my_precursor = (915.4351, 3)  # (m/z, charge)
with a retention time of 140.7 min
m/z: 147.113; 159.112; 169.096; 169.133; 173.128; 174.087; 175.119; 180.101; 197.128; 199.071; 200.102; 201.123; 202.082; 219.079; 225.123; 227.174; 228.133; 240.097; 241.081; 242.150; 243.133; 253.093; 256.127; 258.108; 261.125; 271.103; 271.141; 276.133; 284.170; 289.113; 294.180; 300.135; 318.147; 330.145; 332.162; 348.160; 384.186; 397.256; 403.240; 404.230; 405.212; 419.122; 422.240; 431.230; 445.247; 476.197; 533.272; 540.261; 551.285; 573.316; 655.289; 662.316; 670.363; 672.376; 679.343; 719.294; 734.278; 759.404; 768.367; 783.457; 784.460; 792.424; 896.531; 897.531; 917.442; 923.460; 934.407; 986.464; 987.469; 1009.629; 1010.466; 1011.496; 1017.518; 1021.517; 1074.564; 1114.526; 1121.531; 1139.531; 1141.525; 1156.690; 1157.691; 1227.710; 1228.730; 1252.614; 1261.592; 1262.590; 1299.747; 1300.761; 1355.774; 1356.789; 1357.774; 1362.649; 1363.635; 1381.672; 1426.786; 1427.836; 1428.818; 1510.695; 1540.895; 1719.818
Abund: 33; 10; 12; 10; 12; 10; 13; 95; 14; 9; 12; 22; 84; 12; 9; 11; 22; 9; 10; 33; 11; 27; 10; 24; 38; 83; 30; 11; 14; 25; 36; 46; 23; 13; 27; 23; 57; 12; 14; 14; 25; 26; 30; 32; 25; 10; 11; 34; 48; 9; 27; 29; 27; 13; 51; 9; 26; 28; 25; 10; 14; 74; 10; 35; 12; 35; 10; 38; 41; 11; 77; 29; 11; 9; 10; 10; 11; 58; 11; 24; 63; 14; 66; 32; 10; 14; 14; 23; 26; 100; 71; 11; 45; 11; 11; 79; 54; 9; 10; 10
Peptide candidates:
- VSMILQSPAFC[Carbamidomethyl]EELESMIQEQFK	99%
Monoisotopic mass: 2743.2907 Da | Precursor error: -2.6 ppm | Intensity explained: 34% | Bonds covered: 16 of 22 | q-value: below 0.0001 | Source protein: Alpha-adducin (ADD1, P35611) | Residues: 58-80 | Observed mass: 2743.283 Da | Residues whose order the peaks leave open: V1-M3, L5-Q6, P8-F10, E15-S16
Interpreted peaks:
792.424 → y6
1139.531 → y9
384.186 → QSPA internal
679.343 → y5
551.285 → y4
300.135 → b3-H2O
1363.635 → b12
294.180 → y2
923.460 → y7
147.113 → y1
1252.614 → y10
431.230 → b4
422.240 → y3
662.316 → y5-NH3
759.404 → b7
332.162 → SMI internal
734.278 → PAFC[Carbamidomethyl]EE internal
419.122 → C[Carbamidomethyl]EE internal
445.247 → SMIL internal
405.212 → y3-NH3
318.147 → b3
404.230 → y3-H2O
403.240 → a4
672.376 → b6
169.096 → b2-H2O
533.272 → y4-H2O
1381.672 → y11
1121.531 → y9-H2O
1074.564 → b10
256.127 → SPA internal
476.197 → PAFC[Carbamidomethyl] internal
159.112 → a2
1510.695 → y12

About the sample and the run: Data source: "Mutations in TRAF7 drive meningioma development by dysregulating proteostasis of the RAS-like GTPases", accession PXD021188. Sample: Homo sapiens. The study asks how loss of the E3 ubiquitin ligase TRAF7, mutated in meningioma, rewires the proteome of primary meningeal cells. These shotgun proteome runs likely compare TRAF7 knockdown (shTRAF7) with GFP control knockdown (shGFP), in triplicate. Sample conditions: material: primary meningeal cells; extract: tryptic digest, total proteome. Digestion was done with trypsin. The experiment used Q Exactive HF as its mass spectrometer.